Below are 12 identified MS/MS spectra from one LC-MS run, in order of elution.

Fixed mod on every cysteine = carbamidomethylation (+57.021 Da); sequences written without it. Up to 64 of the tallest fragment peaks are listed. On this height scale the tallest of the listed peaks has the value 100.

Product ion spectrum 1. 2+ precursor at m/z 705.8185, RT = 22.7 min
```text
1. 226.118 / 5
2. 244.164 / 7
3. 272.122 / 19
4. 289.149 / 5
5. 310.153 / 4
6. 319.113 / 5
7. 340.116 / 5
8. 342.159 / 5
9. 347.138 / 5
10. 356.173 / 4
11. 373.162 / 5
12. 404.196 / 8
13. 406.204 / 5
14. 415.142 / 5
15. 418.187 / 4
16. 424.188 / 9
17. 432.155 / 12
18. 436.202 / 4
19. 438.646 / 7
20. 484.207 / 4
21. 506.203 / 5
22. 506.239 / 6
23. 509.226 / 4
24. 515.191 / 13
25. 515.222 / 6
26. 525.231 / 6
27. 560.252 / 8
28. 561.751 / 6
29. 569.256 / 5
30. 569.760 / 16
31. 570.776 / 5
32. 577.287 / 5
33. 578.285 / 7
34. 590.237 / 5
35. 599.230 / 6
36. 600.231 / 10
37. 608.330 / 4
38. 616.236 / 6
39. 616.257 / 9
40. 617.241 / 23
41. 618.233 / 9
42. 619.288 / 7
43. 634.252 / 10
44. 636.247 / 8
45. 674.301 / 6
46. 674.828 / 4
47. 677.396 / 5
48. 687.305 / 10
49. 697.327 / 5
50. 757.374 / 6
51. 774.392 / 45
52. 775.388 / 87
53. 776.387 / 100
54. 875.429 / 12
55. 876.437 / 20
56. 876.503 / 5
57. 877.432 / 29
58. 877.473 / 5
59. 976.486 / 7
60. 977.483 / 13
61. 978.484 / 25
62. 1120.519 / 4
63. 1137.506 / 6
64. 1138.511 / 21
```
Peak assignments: {"244.164": "y2", "404.196": "y3", "774.392": "y7", "875.429": "y8", "976.486": "y9", "272.122": "b3", "432.155": "b4", "634.252": "b6", "560.252": "y10-17(2+)", "515.191": "b5-18", "616.236": "b6-18", "617.241": "b6-18 M+1", "876.437": "y8 M+1", "977.483": "y9 M+1", "978.484": "y9 M+2"}
Match: DGVCTTPTATCPK with an M+3 precursor - 0.99
Cleavages seen: 6 of 12

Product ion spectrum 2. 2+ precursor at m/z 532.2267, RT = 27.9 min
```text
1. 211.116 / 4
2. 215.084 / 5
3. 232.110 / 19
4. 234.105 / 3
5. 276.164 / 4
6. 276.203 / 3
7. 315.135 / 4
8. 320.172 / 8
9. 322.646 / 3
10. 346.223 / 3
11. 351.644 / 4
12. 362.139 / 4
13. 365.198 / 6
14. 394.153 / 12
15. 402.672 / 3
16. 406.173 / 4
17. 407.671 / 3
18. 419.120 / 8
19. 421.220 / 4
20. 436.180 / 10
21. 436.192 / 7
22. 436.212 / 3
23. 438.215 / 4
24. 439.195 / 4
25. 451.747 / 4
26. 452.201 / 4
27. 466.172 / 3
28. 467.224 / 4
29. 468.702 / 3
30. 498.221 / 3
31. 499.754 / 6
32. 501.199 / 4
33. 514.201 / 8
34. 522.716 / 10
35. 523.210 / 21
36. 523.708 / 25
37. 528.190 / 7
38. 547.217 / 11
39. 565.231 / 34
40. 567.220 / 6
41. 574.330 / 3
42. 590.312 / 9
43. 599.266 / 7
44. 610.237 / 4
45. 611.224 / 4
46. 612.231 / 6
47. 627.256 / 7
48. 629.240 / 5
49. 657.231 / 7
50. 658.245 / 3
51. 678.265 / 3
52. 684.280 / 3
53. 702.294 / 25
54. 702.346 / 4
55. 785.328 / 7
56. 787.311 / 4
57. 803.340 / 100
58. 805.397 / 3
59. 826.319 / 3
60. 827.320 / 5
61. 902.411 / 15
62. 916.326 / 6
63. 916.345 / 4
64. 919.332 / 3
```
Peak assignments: {"436.192": "y3", "565.231": "y4", "702.294": "y5", "351.644": "y5(2+)", "803.340": "y6", "902.411": "y7", "498.221": "b4", "627.256": "b5", "394.153": "b6(2+)", "916.326": "b7", "547.217": "y4-18", "684.280": "y5-18", "785.328": "y6-18", "232.110": "a2", "599.266": "a5", "522.716": "p-18(2+)", "523.210": "p-17(2+)", "528.190": "internal-THEC", "523.708": "p-17(2+) M+1"}
Match: CVTHECEK with an M+1 precursor - 0.99
Cleavages seen: 7 of 7

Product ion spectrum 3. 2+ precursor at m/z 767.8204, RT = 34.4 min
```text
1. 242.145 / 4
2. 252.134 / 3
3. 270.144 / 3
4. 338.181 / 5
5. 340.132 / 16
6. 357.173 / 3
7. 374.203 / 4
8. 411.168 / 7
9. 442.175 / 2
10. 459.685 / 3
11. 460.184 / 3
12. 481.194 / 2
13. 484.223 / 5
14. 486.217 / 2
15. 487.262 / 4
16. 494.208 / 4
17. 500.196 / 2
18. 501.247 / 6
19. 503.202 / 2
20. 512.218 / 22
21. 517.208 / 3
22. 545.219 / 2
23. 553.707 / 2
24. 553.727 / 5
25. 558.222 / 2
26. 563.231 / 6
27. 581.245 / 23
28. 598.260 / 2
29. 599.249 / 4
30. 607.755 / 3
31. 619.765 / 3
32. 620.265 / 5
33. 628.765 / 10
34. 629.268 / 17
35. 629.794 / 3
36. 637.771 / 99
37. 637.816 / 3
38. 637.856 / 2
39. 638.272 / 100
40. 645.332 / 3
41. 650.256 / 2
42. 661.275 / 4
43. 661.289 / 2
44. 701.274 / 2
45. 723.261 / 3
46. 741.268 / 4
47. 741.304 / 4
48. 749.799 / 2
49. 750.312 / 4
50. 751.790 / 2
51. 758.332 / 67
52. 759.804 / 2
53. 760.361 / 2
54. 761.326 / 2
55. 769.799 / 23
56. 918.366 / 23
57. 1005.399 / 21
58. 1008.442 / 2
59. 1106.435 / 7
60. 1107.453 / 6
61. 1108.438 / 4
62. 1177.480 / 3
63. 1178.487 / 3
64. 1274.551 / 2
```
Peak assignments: {"338.181": "y2", "501.247": "y3", "661.275": "y4", "758.332": "y5", "918.366": "y6", "459.685": "y6(2+)", "1005.399": "y7", "503.202": "y7(2+)", "1106.435": "y8", "553.727": "y8(2+)", "1177.480": "y9", "1274.551": "y10", "637.771": "y10(2+)", "484.223": "y3-17", "741.304": "y5-17", "545.219": "y8-17(2+)", "628.765": "y10-18(2+)", "598.260": "b6-18", "252.134": "internal-PAT-18", "270.144": "internal-PAT", "517.208": "internal-PATSC", "460.184": "y6(2+) M+1", "629.268": "y10-18(2+) M+1", "638.272": "y10(2+) M+1", "1178.487": "y9 M+1"}
Match: CVPATSCPCYYR with an M+1 precursor - 0.99
Cleavages seen: 9 of 11

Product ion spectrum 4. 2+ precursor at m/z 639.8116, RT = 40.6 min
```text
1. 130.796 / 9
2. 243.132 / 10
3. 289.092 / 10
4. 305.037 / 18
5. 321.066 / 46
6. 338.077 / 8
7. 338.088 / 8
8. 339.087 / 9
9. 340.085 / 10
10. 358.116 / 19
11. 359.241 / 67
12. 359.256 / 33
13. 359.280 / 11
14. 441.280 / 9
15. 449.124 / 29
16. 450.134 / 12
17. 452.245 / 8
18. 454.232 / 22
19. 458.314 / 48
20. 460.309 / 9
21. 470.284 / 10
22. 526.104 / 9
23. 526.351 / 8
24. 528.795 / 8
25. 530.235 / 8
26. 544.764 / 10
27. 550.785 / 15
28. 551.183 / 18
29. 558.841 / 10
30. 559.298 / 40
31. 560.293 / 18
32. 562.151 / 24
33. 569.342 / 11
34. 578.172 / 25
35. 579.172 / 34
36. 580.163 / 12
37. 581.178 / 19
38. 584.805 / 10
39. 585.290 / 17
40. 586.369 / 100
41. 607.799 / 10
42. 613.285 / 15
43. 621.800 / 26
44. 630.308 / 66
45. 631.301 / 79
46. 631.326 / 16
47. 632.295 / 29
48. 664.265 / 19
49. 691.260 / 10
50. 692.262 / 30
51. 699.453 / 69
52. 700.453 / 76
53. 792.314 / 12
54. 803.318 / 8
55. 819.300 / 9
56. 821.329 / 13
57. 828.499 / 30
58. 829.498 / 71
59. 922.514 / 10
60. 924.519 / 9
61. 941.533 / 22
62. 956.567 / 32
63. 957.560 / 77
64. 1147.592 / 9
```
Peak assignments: {"359.241": "y3", "458.314": "y4", "586.369": "y5", "699.453": "y6", "828.499": "y7", "956.567": "y8", "321.066": "b2", "449.124": "b3", "578.172": "b4", "691.260": "b5", "819.300": "b6", "441.280": "y4-17", "569.342": "y5-17", "630.308": "p-17(2+)", "579.172": "b4 M+1", "692.262": "b5 M+1", "700.453": "y6 M+1", "829.498": "y7 M+1"}
Match: CCQELQVALR with an M+2 precursor - 0.99
Cleavages seen: 6 of 9

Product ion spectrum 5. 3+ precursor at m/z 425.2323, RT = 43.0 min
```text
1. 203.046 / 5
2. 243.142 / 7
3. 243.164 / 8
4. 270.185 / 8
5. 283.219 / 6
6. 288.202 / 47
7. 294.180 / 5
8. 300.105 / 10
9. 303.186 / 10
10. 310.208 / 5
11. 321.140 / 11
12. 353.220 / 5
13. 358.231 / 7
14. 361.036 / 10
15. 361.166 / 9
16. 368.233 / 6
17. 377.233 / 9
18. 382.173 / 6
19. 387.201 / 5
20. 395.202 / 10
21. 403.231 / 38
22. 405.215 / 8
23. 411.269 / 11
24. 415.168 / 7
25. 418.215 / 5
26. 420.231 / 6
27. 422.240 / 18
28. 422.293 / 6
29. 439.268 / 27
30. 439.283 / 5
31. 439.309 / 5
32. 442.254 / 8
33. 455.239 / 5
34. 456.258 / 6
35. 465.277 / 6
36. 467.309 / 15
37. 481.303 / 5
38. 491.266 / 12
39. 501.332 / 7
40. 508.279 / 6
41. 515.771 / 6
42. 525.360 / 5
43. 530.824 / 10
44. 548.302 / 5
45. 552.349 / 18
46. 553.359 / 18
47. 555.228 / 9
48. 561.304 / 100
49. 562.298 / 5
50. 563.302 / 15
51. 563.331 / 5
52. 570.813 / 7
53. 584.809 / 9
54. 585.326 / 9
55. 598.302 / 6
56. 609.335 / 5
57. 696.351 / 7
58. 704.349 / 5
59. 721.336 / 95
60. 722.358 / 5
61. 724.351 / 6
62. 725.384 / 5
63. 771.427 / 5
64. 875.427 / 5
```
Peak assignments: {"288.202": "y2", "403.231": "y3", "561.304": "y5", "721.336": "y6", "361.166": "y6(2+)", "515.771": "y9(2+)", "243.142": "b2", "439.268": "b4", "552.349": "b5", "456.258": "y4-18", "570.813": "y10-18(2+)", "422.240": "b4-17", "411.269": "a4"}
Match: NKPVICSADIR with an M+1 precursor - 0.99
Cleavages seen: 6 of 10

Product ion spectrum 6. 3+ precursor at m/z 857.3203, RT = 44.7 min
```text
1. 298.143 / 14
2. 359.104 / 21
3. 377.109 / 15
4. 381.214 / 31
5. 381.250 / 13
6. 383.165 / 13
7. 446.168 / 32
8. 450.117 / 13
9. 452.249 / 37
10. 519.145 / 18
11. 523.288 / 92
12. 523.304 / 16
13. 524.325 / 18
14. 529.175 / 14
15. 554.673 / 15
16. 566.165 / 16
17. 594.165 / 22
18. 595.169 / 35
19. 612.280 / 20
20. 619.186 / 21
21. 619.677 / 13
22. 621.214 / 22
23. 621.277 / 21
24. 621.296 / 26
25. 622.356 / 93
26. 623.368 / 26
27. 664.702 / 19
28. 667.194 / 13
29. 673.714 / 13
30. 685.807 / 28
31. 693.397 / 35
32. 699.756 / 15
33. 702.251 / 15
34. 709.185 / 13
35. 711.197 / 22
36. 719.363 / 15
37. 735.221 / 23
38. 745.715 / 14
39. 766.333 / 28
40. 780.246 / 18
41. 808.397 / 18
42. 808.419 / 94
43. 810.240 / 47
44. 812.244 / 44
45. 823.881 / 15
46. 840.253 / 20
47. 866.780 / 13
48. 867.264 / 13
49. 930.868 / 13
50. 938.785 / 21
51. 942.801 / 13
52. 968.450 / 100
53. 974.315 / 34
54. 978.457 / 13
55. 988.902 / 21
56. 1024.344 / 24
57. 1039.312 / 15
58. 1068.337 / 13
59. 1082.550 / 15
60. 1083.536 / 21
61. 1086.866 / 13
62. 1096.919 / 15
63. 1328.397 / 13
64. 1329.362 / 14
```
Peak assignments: {"381.214": "y3", "452.249": "y4", "523.288": "y5", "622.356": "y6", "693.397": "y7", "808.419": "y8", "968.450": "y9", "685.807": "y12(2+)", "1096.919": "y20(2+)", "377.109": "b3", "594.165": "b5", "709.185": "b6", "810.240": "b7", "867.264": "b8", "1039.312": "b10", "1328.397": "b12", "612.280": "y11-18(2+)", "359.104": "b3-18", "446.168": "internal-CDAV", "595.169": "b5 M+1"}
Match: DTCGCDTGGDCECLCDAVAAYAK with an M+1 precursor - 0.99
Cleavages seen: 15 of 22

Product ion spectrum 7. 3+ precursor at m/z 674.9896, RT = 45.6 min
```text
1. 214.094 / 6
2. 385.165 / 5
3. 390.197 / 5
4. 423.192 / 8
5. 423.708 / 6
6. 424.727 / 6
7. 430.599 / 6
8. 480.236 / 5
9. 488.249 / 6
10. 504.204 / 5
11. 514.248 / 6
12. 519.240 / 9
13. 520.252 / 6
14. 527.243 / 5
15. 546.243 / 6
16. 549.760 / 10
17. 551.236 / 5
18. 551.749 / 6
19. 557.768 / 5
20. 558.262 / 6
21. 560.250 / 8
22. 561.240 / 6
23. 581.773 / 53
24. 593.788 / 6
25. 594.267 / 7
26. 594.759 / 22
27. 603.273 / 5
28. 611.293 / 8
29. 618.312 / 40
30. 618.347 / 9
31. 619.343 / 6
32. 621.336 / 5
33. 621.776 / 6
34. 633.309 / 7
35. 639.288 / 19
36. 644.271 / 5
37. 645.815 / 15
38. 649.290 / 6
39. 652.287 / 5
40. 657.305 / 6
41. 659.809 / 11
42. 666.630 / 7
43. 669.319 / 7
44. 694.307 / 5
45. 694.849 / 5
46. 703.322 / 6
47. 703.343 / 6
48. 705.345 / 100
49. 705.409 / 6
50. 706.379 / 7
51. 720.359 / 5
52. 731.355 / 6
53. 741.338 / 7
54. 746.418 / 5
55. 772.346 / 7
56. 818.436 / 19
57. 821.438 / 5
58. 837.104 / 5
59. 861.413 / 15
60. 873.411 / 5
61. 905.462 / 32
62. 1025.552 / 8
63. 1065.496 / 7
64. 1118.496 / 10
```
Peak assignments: {"390.197": "y3", "519.240": "y4", "618.312": "y5", "705.345": "y6", "818.436": "y7", "905.462": "y8", "1065.496": "y9", "581.773": "y10(2+)", "639.288": "y11(2+)", "861.413": "b7", "1118.496": "b9", "603.273": "b10(2+)", "659.809": "b11(2+)", "703.322": "b12(2+)", "551.236": "b9-17(2+)", "594.267": "b10-18(2+)", "594.759": "b10-17(2+)", "694.307": "b12-18(2+)", "669.319": "p-17(3+)"}
Match: IKNNFEDPCSLSVENEK - 0.99
Cleavages seen: 9 of 16

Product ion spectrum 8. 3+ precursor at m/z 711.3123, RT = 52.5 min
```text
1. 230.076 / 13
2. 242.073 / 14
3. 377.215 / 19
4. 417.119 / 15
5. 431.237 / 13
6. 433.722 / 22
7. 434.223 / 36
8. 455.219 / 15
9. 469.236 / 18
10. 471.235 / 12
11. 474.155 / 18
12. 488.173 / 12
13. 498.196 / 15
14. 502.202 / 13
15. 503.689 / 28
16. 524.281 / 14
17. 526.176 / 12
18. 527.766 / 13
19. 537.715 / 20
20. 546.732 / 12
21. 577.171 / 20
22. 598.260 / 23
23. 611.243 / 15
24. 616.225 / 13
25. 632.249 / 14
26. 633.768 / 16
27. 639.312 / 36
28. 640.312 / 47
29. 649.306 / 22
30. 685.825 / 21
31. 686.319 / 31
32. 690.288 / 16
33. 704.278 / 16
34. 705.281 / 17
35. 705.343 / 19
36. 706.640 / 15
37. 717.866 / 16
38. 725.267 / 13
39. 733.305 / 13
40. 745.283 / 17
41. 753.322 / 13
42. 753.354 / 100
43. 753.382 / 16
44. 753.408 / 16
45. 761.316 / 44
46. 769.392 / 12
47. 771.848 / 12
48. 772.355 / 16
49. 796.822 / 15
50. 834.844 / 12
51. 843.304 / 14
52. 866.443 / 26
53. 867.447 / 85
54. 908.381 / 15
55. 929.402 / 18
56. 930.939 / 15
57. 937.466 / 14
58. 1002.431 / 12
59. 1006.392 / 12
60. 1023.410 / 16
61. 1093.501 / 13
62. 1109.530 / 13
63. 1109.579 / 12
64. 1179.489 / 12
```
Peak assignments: {"377.215": "y3", "524.281": "y4", "639.312": "y5", "753.354": "y6", "866.443": "y7", "433.722": "y7(2+)", "937.466": "y8", "469.236": "y8(2+)", "1109.530": "y10", "686.319": "y12(2+)", "771.848": "y14(2+)", "761.316": "b7", "908.381": "b8", "1023.410": "b9", "1006.392": "b9-17", "772.355": "y14(2+) M+1"}
Match: VCGLCGNFDGN[+0.9840]ALNDFTTR - 0.95
Cleavages seen: 10 of 18

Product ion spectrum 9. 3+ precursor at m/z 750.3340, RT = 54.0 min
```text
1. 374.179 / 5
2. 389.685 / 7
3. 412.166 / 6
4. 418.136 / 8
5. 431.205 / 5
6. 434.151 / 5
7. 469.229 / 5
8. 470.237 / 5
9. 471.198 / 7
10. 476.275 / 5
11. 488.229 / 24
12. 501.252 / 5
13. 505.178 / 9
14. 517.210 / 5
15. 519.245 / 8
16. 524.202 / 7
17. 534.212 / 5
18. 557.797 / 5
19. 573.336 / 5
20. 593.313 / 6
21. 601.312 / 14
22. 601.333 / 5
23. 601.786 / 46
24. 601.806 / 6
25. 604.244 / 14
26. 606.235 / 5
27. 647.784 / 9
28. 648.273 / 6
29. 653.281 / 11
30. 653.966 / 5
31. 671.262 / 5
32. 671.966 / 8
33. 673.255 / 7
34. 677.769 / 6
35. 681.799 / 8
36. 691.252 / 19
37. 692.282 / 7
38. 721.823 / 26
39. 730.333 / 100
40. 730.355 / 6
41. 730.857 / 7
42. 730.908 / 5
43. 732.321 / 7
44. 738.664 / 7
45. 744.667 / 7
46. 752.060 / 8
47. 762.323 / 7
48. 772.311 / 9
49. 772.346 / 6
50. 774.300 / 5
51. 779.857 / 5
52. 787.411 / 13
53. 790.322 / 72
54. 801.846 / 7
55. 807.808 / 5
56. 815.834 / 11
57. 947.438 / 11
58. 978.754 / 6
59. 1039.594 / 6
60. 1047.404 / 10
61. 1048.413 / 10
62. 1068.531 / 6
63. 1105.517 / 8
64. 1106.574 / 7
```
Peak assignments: {"374.179": "y3", "431.205": "y4", "488.229": "y5", "601.312": "y6", "787.411": "y8", "947.438": "y9", "1105.517": "y11", "601.786": "y12(2+)", "681.799": "y13(2+)", "730.333": "y14(2+)", "779.857": "y15(2+)", "434.151": "b3", "691.252": "b5", "790.322": "b6", "1047.404": "b8", "772.311": "b6-18", "762.323": "a6", "412.166": "internal-PCPG", "517.210": "internal-CQEV", "1048.413": "b8 M+1"}
Match: WSCQEVPCPGTCSVLGGAHF - 0.99
Cleavages seen: 12 of 19

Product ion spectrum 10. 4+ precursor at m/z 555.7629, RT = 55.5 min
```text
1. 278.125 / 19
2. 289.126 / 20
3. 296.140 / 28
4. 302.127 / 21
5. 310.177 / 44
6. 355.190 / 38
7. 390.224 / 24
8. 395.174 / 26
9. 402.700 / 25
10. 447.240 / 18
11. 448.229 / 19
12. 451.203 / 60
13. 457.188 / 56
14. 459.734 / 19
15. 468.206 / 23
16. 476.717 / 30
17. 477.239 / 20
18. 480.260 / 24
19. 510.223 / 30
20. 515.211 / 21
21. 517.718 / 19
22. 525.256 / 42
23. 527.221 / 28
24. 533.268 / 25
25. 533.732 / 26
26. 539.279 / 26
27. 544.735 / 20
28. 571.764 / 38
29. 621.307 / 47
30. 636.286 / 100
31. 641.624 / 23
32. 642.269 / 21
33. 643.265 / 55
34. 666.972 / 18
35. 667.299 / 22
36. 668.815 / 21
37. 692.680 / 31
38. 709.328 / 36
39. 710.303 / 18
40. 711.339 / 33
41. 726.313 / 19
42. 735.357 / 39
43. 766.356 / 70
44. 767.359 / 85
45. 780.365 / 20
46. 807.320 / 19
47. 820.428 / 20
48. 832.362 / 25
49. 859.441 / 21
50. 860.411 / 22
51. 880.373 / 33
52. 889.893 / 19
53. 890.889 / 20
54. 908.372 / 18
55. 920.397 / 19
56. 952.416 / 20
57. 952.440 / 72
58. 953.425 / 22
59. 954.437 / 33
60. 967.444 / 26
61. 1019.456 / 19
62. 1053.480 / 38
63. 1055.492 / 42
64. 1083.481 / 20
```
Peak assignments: {"310.177": "y2", "447.240": "y3", "709.328": "y5", "766.356": "y6", "952.440": "y7", "476.717": "y7(2+)", "1053.480": "y8", "889.893": "y15(2+)", "468.206": "y7-17(2+)", "642.269": "y10-17(2+)", "952.416": "y17-17(2+)", "457.188": "internal-GDFH", "767.359": "y6 M+1"}
Match: ALNAAHGGQVCSTWGDFHYK with an M+1 precursor - 0.85
Cleavages seen: 7 of 19

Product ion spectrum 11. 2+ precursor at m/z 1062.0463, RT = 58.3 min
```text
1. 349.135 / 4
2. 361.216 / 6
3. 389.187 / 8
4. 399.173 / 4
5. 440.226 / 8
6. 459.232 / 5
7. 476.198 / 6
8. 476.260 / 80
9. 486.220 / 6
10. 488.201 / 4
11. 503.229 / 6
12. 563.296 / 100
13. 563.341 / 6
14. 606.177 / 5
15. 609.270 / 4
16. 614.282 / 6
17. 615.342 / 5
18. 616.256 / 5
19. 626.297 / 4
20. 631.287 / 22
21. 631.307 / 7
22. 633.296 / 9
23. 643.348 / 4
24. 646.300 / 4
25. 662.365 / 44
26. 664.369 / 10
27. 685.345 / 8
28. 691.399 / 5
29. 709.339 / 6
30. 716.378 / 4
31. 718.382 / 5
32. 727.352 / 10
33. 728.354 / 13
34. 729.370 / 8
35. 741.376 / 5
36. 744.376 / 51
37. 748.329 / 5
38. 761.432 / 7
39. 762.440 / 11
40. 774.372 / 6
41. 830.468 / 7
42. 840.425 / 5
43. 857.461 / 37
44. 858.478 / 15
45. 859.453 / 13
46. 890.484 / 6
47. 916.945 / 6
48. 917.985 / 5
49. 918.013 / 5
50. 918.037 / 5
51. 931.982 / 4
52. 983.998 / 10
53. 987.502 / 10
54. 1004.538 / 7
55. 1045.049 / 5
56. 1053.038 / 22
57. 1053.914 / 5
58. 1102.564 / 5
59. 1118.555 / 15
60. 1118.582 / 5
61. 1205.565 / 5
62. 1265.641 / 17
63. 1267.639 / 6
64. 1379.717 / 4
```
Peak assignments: {"476.260": "y4", "563.296": "y5", "662.365": "y6", "761.432": "y7", "890.484": "y8", "1265.641": "y11", "917.985": "y16(2+)", "389.187": "b4", "503.229": "b5", "631.287": "b6", "744.376": "b7", "857.461": "b8", "1004.538": "b9", "1118.555": "b10", "459.232": "y4-17", "727.352": "b7-17", "840.425": "b8-17", "987.502": "b9-17", "716.378": "a7", "1053.038": "p-17(2+)", "728.354": "b7-17 M+1", "762.440": "y7 M+1"}
Match: GVMTNQIIFNNEVVSPGFR with an M+1 precursor - 0.99
Cleavages seen: 13 of 18

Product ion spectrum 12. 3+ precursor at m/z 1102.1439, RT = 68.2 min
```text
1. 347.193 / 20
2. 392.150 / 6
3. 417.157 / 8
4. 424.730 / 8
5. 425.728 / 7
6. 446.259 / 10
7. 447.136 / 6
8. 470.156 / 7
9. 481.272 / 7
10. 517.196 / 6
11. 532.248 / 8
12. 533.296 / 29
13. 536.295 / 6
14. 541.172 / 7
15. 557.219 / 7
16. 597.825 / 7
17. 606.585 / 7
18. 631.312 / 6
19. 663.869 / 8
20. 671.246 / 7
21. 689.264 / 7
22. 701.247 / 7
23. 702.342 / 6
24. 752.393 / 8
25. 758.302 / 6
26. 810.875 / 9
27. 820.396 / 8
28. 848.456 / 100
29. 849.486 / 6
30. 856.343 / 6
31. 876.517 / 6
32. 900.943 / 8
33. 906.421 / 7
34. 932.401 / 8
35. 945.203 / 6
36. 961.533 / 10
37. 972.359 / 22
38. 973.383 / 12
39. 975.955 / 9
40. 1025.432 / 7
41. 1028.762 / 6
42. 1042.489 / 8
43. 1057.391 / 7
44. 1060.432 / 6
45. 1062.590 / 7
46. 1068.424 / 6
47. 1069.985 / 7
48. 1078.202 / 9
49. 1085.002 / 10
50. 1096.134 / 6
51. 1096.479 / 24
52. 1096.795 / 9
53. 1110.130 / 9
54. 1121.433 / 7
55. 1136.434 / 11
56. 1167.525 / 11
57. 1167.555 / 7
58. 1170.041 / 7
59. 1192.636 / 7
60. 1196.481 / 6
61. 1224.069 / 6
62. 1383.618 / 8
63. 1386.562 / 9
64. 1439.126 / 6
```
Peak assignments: {"347.193": "y3", "446.259": "y4", "533.296": "y5", "848.456": "y8", "424.730": "y8(2+)", "961.533": "y9", "481.272": "y9(2+)", "1062.590": "y10", "975.955": "y18(2+)", "1085.002": "y20(2+)", "541.172": "b4", "972.359": "b8", "702.342": "y13-17(2+)", "810.875": "y15-17(2+)", "1439.126": "y26-17(2+)", "1096.134": "p-17(3+)", "631.312": "internal-PAFSVE"}
Match: YDMMGTCLYSMAELCGNDETLPAFSVEAK with an M+1 precursor - 0.85
Cleavages seen: 10 of 28

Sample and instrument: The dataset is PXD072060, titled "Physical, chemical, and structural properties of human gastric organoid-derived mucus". The study covers Homo sapiens and Sus scrofa domesticus. The proteins underwent trypsin digestion. Instrument | Bruker Daltonics timsTOF series.